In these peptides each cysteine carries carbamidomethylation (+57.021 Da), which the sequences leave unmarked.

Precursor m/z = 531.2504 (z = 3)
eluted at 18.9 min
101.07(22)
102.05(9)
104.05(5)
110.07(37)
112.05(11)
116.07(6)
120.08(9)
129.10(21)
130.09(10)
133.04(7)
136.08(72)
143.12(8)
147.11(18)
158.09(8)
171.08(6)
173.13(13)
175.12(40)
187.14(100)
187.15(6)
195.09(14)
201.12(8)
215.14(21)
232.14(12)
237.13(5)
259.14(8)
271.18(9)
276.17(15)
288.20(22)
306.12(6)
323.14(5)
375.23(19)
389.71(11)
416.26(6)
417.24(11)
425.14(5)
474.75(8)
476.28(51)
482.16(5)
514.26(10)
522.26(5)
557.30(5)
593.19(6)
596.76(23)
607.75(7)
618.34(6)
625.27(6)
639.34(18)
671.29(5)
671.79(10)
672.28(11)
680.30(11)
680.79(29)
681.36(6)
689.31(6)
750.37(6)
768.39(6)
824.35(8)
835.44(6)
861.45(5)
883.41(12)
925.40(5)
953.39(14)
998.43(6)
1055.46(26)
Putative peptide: TLQGHGDDEYTVTR [confident]
Formula: C66H102N20O26
Cleavages seen: 12 of 13
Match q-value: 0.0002
Protein match: Major antigen-like (LOC116302483, A0A6P8IMP2)
Residues: 180-193
Order not shown by the fragments: T1-L2
Ions assigned:
101.07(22) imm Q
102.05(9) imm E
104.05(5) n/a
110.07(37) imm H
112.05(11) n/a
116.07(6) n/a
120.08(9) n/a
129.10(21) n/a
130.09(10) n/a
133.04(7) n/a
136.08(72) imm Y
143.12(8) n/a
147.11(18) n/a
158.09(8) y1-NH3
171.08(6) n/a
173.13(13) internal-TV-CO
175.12(40) y1
187.14(100) a2
187.15(6) n/a
195.09(14) internal-GH
201.12(8) internal-TV
215.14(21) b2
232.14(12) n/a
237.13(5) n/a
259.14(8) y2-NH3
271.18(9) n/a
276.17(15) y2
288.20(22) n/a
306.12(6) n/a
323.14(5) internal-QGH
375.23(19) y3
389.71(11) n/a
416.26(6) n/a
417.24(11) n/a
425.14(5) internal-HGDD
474.75(8) n/a
476.28(51) y4
482.16(5) n/a
514.26(10) n/a
522.26(5) n/a
557.30(5) n/a
593.19(6) n/a
596.76(23) y10^2
607.75(7) n/a
618.34(6) n/a
625.27(6) y11^2
639.34(18) y5
671.29(5) n/a
671.79(10) n/a
672.28(11) n/a
680.30(11) y12-H2O^2
680.79(29) y12-NH3^2
681.36(6) n/a
689.31(6) y12^2
750.37(6) y6-H2O
768.39(6) y6
824.35(8) b8
835.44(6) n/a
861.45(5) n/a
883.41(12) y7
925.40(5) a9
953.39(14) b9
998.43(6) y8
1055.46(26) y9

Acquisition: The origin of the sample is Actinia fragacea. Conditions of this sample: extract: SDT buffer protein extract, trypsin digest. The proteins had been digested by trypsin. Measured on Q Exactive HF.